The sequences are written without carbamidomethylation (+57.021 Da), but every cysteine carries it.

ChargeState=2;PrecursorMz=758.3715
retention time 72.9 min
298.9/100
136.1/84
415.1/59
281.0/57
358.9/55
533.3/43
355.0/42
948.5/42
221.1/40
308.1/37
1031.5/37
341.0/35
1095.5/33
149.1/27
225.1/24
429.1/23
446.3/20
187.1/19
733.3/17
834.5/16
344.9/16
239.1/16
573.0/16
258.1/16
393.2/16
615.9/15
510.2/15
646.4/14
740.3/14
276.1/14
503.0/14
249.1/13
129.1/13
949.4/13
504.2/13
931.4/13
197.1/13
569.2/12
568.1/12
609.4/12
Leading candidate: SGYIM(ox)NTSISGLEK
Conf.: 99%
Mods: oxidation on M5; Elemental formula: C64H106N16O24S; Precursor error: -0.1 ppm; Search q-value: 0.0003; From protein: NADH dehydrogenase [ubiquinone] iron-sulfur protein 1, mitochondrial (LOC101263481, A0A3Q7JJ90); Position in protein: 418-431; Species: Solanum lycopersicum; Order taken from the database: S1-Y3, G11-L12, E13-K14
Marked peaks:
129.1 → y1-H2O
136.1 → imm. Y
258.1 → y2-H2O
276.1 → y2
308.1 → b3
393.2 → a4
446.3 → y4
533.3 → y5
646.4 → y6
733.3 → y7
834.5 → y8
931.4 → y9-NH3
948.5 → y9
949.4 → y9 iso1
1095.5 → y10

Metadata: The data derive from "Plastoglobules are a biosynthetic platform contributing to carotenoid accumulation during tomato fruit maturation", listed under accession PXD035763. Species: Solanum lycopersicum. Sample details: strain: Micro-Tom; material: fruit plastoglobules. Protein cleavage by trypsin. For these measurements the instrument was Orbitrap Exploris 480. Expect fragment mass errors of up to 0.5 m/z.